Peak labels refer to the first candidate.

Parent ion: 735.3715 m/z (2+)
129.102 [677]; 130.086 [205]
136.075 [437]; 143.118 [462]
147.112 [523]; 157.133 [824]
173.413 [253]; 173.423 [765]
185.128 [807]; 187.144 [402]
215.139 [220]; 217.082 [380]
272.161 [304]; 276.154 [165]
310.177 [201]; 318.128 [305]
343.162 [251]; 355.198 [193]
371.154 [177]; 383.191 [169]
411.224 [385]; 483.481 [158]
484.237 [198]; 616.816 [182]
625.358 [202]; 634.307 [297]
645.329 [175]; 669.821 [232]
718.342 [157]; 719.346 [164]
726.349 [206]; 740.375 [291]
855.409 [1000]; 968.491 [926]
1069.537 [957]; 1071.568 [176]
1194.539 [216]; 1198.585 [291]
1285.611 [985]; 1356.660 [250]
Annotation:
- y1, 147.112
- y2, 310.177
- y3, 411.224
- y5, 625.358
- y6, 740.375
- y7, 855.409
- y8, 968.491
- y9, 1069.537
- y10, 1198.585
- y11, 1285.611
- y12, 1356.660
- b2, 185.128
- b3, 272.161
- y1-H2O, 129.102
- y1-NH3, 130.086
- y11-H2O^2, 634.307
- y12-H2O^2, 669.821
- b4-H2O, 383.191
- b5-H2O, 484.237
- a2, 157.133
- int(TI-CO), 187.144
- int(TI), 215.139
- int(SE), 217.082
- int(SET), 318.128
- imm. Y, 136.075
Sequence: IASETIDDTITYK
Confidence in the match: near certain, 99%
Modified residues: none; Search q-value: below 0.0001

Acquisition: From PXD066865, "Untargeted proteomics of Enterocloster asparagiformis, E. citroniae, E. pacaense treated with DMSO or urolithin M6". The sample: material: cell lysate; treatment: vehicle (DMSO); time: 4 h. Proteins were cut into peptides with trypsin. The instrument used was Orbitrap Fusion.